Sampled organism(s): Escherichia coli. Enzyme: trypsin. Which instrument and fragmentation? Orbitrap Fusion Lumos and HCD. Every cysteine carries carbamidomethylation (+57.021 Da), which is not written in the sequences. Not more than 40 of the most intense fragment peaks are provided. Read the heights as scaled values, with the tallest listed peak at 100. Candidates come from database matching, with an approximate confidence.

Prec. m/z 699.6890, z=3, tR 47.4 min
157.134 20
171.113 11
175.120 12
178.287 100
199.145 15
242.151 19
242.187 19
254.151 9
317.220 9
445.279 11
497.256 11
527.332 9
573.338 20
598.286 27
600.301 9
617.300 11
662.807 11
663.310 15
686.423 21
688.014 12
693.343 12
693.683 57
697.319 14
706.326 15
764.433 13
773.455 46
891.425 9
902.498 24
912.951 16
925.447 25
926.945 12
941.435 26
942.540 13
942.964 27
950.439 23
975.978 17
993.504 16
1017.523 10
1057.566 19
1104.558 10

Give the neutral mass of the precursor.
Take the m/z, subtract 1.00728, multiply what remains by 3, and you get 2096.045 Da.

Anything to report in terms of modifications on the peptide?
No, none to report.

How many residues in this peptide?
Number of residues: 19.

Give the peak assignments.
- 317.220: y3 +AVK
- 445.279: y4 +Q
- 573.338: y5 +Q
- 686.423: y6 +L
- 773.455: y7 +S
- 902.498: y8 +E
- 1017.523: y9 +D
- 1104.558: y10 +S
- 764.433: b7
- 993.504: b9 +ND
- 497.256: b9^2
- 598.286: b11^2 +SD
- 662.807: b12^2 +E
- 706.326: b13^2 +S
- 975.978: b18^2
- 926.945: y17-18^2
- 697.319: b13-18^2
- 693.683: prec-18^3
- 171.113: int(AV)
- 242.151: int(LQ)
- 663.310: b12^2 iso1

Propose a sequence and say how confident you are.
  ILEHASINDSDESLQQAVK 0.99